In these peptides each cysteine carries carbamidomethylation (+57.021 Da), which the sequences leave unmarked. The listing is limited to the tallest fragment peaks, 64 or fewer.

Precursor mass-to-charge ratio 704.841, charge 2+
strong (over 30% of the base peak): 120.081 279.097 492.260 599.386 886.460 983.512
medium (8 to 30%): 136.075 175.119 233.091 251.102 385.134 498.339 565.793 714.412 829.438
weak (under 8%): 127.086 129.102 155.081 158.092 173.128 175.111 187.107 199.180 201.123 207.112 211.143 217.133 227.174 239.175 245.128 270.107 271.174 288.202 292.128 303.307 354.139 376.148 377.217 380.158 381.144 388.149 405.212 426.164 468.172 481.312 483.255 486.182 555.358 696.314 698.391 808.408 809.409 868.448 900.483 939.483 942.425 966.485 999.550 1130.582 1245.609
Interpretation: YDFPGDDTPIIR
Confidence in the match: 99%
Competing matches: -
Modified residues: none
Molecular formula: C64H93N15O21
Monoisotopic mass: 1407.6670 Da
Cleavages seen: 10 of 11
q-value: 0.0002
Order taken from the database: P9-I10
Fragment assignments:
imm. F: 120.081
int. PG-CO: 127.086
imm. Y: 136.075
int. PG: 155.081
y1-NH3: 158.092
y1: 175.119
int. II-CO: 199.180
int. PI: 211.143
int. FP-CO: 217.133
int. II: 227.174
int. FP: 245.128
a2: 251.102
int. PGD: 270.107
y2-NH3: 271.174
b2: 279.097
y2: 288.202
int. PGDD: 385.134
b3: 426.164
y4-NH3: 481.312
y9-H2O++: 483.255
int. PGDDT: 486.182
y9++: 492.260
y4: 498.339
y10++: 565.793
y5: 599.386
y6: 714.412
y7: 829.438
y8-H2O: 868.448
y8: 886.460
y9-NH3: 966.485
y9: 983.512
y10: 1130.582
y11: 1245.609

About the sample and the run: The protease used was trypsin. The spectra were recorded on Q Exactive HF.